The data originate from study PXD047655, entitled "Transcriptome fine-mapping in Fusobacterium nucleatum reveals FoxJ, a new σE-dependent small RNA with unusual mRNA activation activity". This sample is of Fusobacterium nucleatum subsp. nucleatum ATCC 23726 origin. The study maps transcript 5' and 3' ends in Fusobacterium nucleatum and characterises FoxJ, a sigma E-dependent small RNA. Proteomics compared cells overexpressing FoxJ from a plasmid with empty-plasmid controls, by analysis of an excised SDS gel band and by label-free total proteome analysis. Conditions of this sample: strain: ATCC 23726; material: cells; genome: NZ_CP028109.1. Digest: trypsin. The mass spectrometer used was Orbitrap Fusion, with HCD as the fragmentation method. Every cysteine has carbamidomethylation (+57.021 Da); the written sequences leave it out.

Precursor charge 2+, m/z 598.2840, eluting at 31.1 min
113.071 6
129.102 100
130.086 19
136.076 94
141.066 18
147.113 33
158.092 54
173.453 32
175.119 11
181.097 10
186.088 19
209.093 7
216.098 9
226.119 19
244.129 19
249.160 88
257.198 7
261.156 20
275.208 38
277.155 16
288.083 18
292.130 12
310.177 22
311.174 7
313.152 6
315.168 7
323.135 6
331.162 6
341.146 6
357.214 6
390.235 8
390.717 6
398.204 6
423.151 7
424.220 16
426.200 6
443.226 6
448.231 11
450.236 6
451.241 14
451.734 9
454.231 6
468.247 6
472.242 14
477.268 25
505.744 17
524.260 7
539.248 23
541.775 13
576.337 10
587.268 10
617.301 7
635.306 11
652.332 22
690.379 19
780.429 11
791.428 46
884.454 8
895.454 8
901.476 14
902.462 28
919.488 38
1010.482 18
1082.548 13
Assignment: NAN(+0.98)DKIDYNK (near certain)
PTMs: deamidation on N3
Formula: C50H78N14O20
Mass error: +1.5 ppm
Matched intensity: 44%
Bonds covered: 8 of 9
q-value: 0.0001
From protein: Leucine--tRNA ligase (leuS, D5REJ3)
Residues: 678-687
Protein's organism: Fusobacterium nucleatum
Neutral mass: 1194.553 Da
Stretches of unproven order: N1-A2
Peak labels:
113.071 6 none
129.102 100 y1-H2O
130.086 19 y1-NH3
136.076 94 immonium Y
141.066 18 none
147.113 33 y1
158.092 54 a2
173.453 32 none
175.119 11 none
181.097 10 none
186.088 19 b2
209.093 7 none
216.098 9 none
226.119 19 none
244.129 19 y2-NH3
249.160 88 none
257.198 7 none
261.156 20 y2
275.208 38 none
277.155 16 none
288.083 18 none
292.130 12 none
310.177 22 none
311.174 7 none
313.152 6 none
315.168 7 none
323.135 6 none
331.162 6 none
341.146 6 none
357.214 6 int DKI
390.235 8 none
390.717 6 y6++
398.204 6 none
423.151 7 none
424.220 16 y3
426.200 6 none
443.226 6 none
448.231 11 y7++
450.236 6 none
451.241 14 none
451.734 9 none
454.231 6 none
468.247 6 none
472.242 14 int N(+0.98)DKI
477.268 25 none
505.744 17 y8++
524.260 7 none
539.248 23 y4
541.775 13 none
576.337 10 none
587.268 10 none
617.301 7 none
635.306 11 y5-NH3
652.332 22 y5
690.379 19 none
780.429 11 y6
791.428 46 none
884.454 8 none
895.454 8 y7
901.476 14 none
902.462 28 none
919.488 38 none
1010.482 18 y8
1082.548 13 none